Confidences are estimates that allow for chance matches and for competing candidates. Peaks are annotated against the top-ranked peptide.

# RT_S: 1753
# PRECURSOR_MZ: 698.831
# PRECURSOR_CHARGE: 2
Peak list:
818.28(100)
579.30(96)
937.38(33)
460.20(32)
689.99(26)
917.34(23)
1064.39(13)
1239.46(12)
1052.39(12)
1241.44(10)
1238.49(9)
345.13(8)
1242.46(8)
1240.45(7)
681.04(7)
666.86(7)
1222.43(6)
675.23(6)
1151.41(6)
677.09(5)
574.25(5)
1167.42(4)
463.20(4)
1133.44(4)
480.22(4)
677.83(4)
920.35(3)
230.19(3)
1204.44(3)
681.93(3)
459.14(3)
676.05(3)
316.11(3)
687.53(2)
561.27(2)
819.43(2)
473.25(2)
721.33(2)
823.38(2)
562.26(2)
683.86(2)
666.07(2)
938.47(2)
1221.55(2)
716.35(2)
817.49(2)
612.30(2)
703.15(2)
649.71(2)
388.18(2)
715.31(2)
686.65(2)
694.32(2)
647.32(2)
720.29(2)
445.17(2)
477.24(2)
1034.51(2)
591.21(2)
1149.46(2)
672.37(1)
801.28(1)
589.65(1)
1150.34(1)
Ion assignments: 480.22 y4 | 579.30 y5 +V | 823.38 y7 +ED | 937.38 y8 +N | 1052.39 y9 +D | 345.13 b1 +[TMT6plex]-D | 460.20 b2 +D | 574.25 b3 +N | 818.28 b5 +ED | 917.34 b6 +V | 1064.39 b7 +F | 1151.41 b8 +S | 1222.43 b9 +A | 316.11 y3-NH3 | 463.20 y4-NH3 | 561.27 y5-H2O | 920.35 y8-NH3 | 1133.44 b8-H2O | 1204.44 b9-H2O | 675.23 a4 | 689.99 parent-H2O^2 | 819.43 b5 iso1 | 938.47 y8 iso1
Match: [TMT6plex]-DDNEDVFSAR (99%)
PTMs: a TMT 6/10/11-plex tag on the N-terminus | Calculated mass: 1395.6469 Da | Intensity explained: 75% | Bonds covered: 8 of 9 | Precursor neutral mass: 1395.647 Da | Stretches of unproven order: E4-D5

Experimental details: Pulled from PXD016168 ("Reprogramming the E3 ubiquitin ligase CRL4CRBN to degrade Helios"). The analysed material came from Homo sapiens. Recorded for this sample: run type: fraction series; strain: Jurkat; material: cells; health: T-cell acute lymphoblastic leukemia cell line; time: 4 hours; tmt channels: vehicle (DMSO) x3, ALV1 1 µM, ALV2 1 µM; fraction: 1. Enzymatic digestion was performed using trypsin. Fragmentation by CID; spectra measured on Orbitrap Fusion Lumos. MS2 resolution: low (0.5 m/z tolerance).